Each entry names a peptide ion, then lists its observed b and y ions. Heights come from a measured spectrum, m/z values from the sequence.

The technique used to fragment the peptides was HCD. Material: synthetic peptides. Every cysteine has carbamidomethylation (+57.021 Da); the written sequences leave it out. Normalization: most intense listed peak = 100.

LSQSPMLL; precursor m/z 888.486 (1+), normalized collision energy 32
201.1234 5 b2+
245.1860 26 y2+
329.1819 10 b3+
376.2264 6 y3+
416.2140 21 b4+
473.2792 100 y4+
513.2667 9 b5+
560.3112 17 y5+
644.3073 20 b6+
688.3698 3 y6+
757.3913 11 b7+

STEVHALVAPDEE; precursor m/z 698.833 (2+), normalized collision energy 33
148.0604 30 y1+
189.0870 3 b2+
277.1030 13 y2+
392.1300 9 y3+
417.1980 4 b4+
489.1827 100 y4+
554.2569 28 b5+
560.2198 33 y5+
625.2940 81 b6+
738.3781 76 b7+
837.4465 66 b8+
908.4836 54 b9+
980.4683 1 y9+
1120.5634 7 b11+
1249.6060 2 b12+

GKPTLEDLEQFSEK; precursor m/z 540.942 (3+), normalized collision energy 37
147.1128 45 y1+
182.0974 3 y3++
186.1237 58 b2+
255.6316 2 y4++
276.1554 24 y2+
283.1765 3 b3+
313.6790 1 b6++
363.1874 98 y3+
371.1925 6 b7++
384.2242 12 b4+
497.3082 23 b5+
498.2376 1 y8++
510.2558 100 y4+
626.3508 11 b6+
638.3144 62 y5+
741.3777 71 b7+
767.3570 77 y6+
854.4618 14 b8+
880.4411 13 y7+
983.5044 5 b9+
995.4680 15 y8+
1111.5630 1 b10+
1124.5106 5 y9+
1237.5947 2 y10+
1338.6423 2 y11+

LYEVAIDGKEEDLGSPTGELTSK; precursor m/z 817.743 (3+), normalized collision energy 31
147.1128 46 y1+
234.1448 16 y2+
277.1547 70 b2+
335.1925 14 y3+
406.1973 48 b3+
416.7242 30 y8++
448.2766 16 y4+
505.2657 18 b4+
576.3028 16 b5+
634.3406 20 y6+
735.3883 20 y7+
824.4072 21 y16++
832.4411 100 y8+
881.9207 30 y17++
919.4731 34 y9+
938.4627 14 y18++
973.9813 32 y19++
976.4946 61 y10+
1023.5155 23 y20++
1088.0367 11 y21++
1089.5786 21 y11+
1169.5685 20 y22++
1204.6056 21 y12+
1362.6423 16 b12+
1462.6908 23 y14+

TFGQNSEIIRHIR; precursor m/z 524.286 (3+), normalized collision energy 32
175.1190 4 y1+
249.1234 5 b2+
404.2692 2 y6++
425.2619 1 y3+
512.3065 3 y8++
569.3280 10 y9++
633.3573 8 y10++
661.8680 100 y11++
735.4022 8 y12++

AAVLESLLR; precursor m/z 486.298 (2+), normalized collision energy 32
143.0815 22 b2+
175.1190 9 y1+
242.1499 31 b3+
288.2030 4 y2+
355.2340 2 b4+
365.7265 2 y6++
401.2871 4 y3+
415.2607 1 y7++
488.3191 38 y4+
617.3617 86 y5+
730.4457 100 y6+
829.5142 28 y7+
900.5513 3 y8+

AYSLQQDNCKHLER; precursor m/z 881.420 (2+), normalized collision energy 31
175.1190 40 y1+
235.1077 33 b2+
304.1616 27 y2+
322.1397 54 b3+
417.2456 20 y3+
435.2238 8 b4+
554.3045 76 y4+
563.2824 8 b5+
600.2830 9 y9++
664.3122 23 y10++
682.3995 8 y5+
720.8542 49 y11++
764.3702 100 y12++
806.3679 4 b7+
842.4301 15 y6+
845.9019 14 y13++
956.4731 59 y7+
1071.5000 61 y8+
1199.5586 81 y9+
1327.6172 63 y10+
1440.7012 8 y11+
1527.7333 6 y12+
1587.7220 8 b13+

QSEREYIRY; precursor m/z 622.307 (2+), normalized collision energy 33
182.0812 20 y1+
338.1823 21 y2+
450.2403 26 y6++
451.2664 13 y3+
514.7616 13 y7++
531.7700 100 b8++
558.2776 7 y8++
630.2842 9 b5+
743.3723 33 y5+
793.3475 11 b6+
906.4316 28 b7+

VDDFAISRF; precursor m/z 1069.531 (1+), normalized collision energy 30
322.1874 3 y2+
330.1296 8 b3+
409.2194 6 y3+
477.1980 5 b4+
522.3035 4 y4+
548.2351 23 b5+
593.3406 15 y5+
661.3192 5 b6+
740.4090 100 y6+
855.4359 81 y7+
904.4523 11 b8+

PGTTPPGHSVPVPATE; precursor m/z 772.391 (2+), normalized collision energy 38
148.0604 27 y1+
155.0815 21 b2+
249.1081 99 y2+
256.1292 16 b3+
320.1452 11 y3+
357.1768 10 b4+
373.1850 9 b8++
416.7010 17 b9++
417.1980 100 y4+
454.2296 5 b5+
466.2352 10 b10++
514.7616 6 b11++
516.2664 3 y5+
564.2958 4 b12++
608.3038 4 b7+
613.3192 6 y6+
648.3408 2 b14++
745.3628 12 b8+
832.3948 17 b9+
931.4632 30 b10+
1028.5160 10 b11+
1090.5527 1 y11+
1127.5844 21 b12+
1187.6055 7 y12+
1295.6743 1 b14+

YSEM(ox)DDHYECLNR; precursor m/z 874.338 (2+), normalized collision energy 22
175.1190 30 y1+
251.1026 10 b2+
289.1619 19 y2+
402.2459 17 y3+
527.1806 15 b4+
562.2766 64 y4+
642.2076 17 b5+
684.7690 56 y10++
691.3192 43 y5+
749.2903 100 y11++
757.2345 38 b6+
792.8063 78 y12++
854.3825 72 y6+
894.2934 48 b7+
991.4414 65 y7+
1057.3568 28 b8+
1106.4684 43 y8+
1186.3993 38 b9+
1221.4954 19 y9+
1346.4301 14 b10+
1459.5140 13 b11+
1573.5570 15 b12+

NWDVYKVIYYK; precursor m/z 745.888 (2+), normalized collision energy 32
147.1128 54 y1+
301.1295 100 b2+
310.1761 78 y2+
416.1565 87 b3+
473.2395 65 y3+
488.7787 4 y7++
515.2249 28 b4+
538.3130 4 y8++
586.3235 44 y4+
595.8264 18 y9++
678.2882 10 b5+
685.3920 43 y5+
688.8661 28 y10++
806.3832 4 b6+
813.4869 34 y6+
905.4516 22 b7+
976.5502 69 y7+
1018.5356 16 b8+
1075.6187 35 y8+
1181.5990 9 b9+
1190.6456 78 y9+
1344.6624 3 b10+
1376.7249 2 y10+

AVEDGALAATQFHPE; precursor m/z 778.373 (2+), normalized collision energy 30
148.0604 5 y1+
171.1128 51 b2+
245.1132 41 y2+
300.1554 12 b3+
382.1721 35 y3+
415.1823 9 b4+
472.2038 9 b5+
529.2405 17 y4+
543.2409 28 b6+
656.3250 42 b7+
657.2991 21 y5+
693.3203 1 y13++
727.3621 7 b8+
758.3468 40 y6+
798.3992 2 b9+
829.3839 68 y7+
900.4210 100 y8+
1013.5051 57 y9+
1084.5422 11 y10+
1141.5636 23 y11+
1256.5906 22 y12+
1385.6332 11 y13+

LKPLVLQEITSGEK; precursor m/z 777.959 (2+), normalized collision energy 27
147.1128 2 y1+
242.1863 20 b2+
333.1768 1 y3+
420.2089 3 y4+
521.2566 4 y5+
551.3915 2 b5+
634.3406 3 y6+
657.3692 100 y12++
664.4756 2 b6+
721.4167 9 y13++
763.3832 7 y7+
891.4418 11 y8+
1004.5259 19 y9+
1103.5942 13 y10+
1216.6783 4 y11+
1313.7311 52 y12+